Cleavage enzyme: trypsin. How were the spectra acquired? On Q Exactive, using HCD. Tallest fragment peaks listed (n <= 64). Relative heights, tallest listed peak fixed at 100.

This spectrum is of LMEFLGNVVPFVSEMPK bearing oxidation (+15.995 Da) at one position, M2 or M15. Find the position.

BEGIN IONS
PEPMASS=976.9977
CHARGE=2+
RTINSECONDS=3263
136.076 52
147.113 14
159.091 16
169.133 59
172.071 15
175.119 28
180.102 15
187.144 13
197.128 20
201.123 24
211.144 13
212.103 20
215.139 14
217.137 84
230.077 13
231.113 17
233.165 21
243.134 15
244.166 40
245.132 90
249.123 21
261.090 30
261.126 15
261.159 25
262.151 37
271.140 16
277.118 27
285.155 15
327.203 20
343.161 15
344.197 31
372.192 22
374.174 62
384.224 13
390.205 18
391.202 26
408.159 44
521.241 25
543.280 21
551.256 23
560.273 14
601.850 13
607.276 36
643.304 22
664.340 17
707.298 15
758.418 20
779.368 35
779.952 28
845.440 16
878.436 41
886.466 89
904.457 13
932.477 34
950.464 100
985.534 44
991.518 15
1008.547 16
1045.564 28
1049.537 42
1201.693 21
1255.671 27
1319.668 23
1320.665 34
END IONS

b2 at 245.132, b3 at 374.174 and y8 at 950.464 can be matched with the modification on M15, but not with it on M2. Modification site M15, peptide LMEFLGNVVPFVSEM(+15.99)PK.

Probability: 0.99
Labelled peaks: 147.113 y1, 217.137 a2, 244.166 y2, 245.132 b2, 271.140 int GNV, 285.155 int LGN, 327.203 y3-CH4SO, 344.197 int VPF, 372.192 int EFL-H2O, 374.174 b3, 384.224 int LGNV, 390.205 int EFL, 391.202 y3, 408.159 int MEF, 521.241 b4, 543.280 y5-CH4SO, 560.273 int PFVSE, 607.276 y5, 886.466 y8-CH4SO, 904.457 b8, 950.464 y8, 985.534 y9-CH4SO, 1049.537 y9, 1255.671 y12-CH4SO, 1319.668 y12, 1320.665 y12 iso1